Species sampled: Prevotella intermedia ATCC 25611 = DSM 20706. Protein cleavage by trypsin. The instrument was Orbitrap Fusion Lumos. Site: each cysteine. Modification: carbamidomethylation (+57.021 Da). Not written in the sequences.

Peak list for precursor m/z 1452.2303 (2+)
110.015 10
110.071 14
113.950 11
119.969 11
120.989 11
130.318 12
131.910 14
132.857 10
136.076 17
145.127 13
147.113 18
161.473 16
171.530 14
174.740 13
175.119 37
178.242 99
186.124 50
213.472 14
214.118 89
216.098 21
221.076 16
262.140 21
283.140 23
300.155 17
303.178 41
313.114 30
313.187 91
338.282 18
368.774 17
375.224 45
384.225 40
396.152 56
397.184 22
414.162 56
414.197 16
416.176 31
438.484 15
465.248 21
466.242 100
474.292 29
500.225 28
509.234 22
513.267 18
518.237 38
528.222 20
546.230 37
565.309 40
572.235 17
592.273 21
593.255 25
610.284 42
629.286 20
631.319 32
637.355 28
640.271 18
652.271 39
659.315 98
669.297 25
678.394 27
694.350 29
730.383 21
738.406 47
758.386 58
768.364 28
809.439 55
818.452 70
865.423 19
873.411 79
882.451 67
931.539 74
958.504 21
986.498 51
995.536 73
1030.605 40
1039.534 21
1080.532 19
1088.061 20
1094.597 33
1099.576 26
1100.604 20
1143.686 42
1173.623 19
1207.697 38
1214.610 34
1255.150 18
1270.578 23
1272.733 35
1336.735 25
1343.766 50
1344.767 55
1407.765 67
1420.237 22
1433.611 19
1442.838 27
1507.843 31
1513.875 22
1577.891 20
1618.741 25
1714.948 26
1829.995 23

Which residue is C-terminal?
Lysine, symbol K.

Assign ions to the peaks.
110.071 imm. H, 136.076 imm. Y, 147.113 y1, 262.140 y2, 375.224 y3, 465.248 internal-HLVD, 474.292 y4, 518.237 a5, 528.222 b5-H2O, 546.230 b5, 631.319 a6, 637.355 y5, 659.315 b6, 730.383 a7, 738.406 y6, 758.386 b7, 809.439 y7, 873.411 b8, 958.504 a9, 986.498 b9, 1099.576 b10, 1214.610 b11, 1618.741 b14

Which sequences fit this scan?
1) ASYSHLVDILDEM[Oxidation]QISYIATYVIDK, probability 90%

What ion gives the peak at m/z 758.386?
It is b7 at m/z 758.386: the first 7 residues (ASYSHLV), charge 1+.

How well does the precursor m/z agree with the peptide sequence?
The error is +5.2 ppm, given a calculated m/z of 1452.2228.

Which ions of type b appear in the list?
b5, b6, b7, b8, b9, b10, b11 and b14.

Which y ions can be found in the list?
y1, y2, y3, y4, y5, y6 and y7.